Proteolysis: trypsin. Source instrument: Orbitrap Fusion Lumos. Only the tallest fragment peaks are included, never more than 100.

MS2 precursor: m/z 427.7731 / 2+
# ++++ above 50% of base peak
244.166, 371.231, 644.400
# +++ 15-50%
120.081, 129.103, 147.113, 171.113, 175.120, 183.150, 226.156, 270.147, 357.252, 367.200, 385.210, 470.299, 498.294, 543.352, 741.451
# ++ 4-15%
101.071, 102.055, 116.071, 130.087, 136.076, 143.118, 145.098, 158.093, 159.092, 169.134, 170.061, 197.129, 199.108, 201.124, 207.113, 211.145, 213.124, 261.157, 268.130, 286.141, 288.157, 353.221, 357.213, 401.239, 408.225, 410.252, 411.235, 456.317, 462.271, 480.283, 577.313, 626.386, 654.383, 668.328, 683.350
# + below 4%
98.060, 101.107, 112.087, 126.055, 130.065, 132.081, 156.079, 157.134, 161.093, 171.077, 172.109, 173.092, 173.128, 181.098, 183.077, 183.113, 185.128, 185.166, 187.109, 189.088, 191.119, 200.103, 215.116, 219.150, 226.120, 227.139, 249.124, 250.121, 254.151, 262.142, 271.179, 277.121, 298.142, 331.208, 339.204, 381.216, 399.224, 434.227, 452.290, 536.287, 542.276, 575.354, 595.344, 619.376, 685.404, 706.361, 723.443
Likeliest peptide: LPTSVIPK - moderate
Observed mass: 853.532 Da
Annotation:
* 101.107 = K immonium
* 129.103 = y1-H2O
* 130.087 = y1-NH3
* 147.113 = y1
* 161.093 = internal TS-CO
* 171.077 = internal TS-H2O
* 171.113 = internal PT-CO
* 181.098 = internal PT-H2O
* 183.150 = a2
* 187.109 = internal SV
* 189.088 = internal TS
* 199.108 = internal PT
* 211.145 = b2
* 226.156 = y2-H2O
* 227.139 = y2-NH3
* 244.166 = y2
* 268.130 = internal PTS-H2O
* 270.147 = internal TSV-H2O
* 286.141 = internal PTS
* 288.157 = internal TSV
* 357.252 = y3
* 371.231 = y7^2
* 381.216 = b4-H2O
* 385.210 = internal PTSV
* 399.224 = b4
* 401.239 = internal TSVI
* 456.317 = y4
* 470.299 = a5
* 480.283 = b5-H2O
* 498.294 = b5
* 543.352 = y5
* 595.344 = internal PTSVIP
* 626.386 = y6-H2O
* 644.400 = y6
* 723.443 = y7-H2O
* 741.451 = y7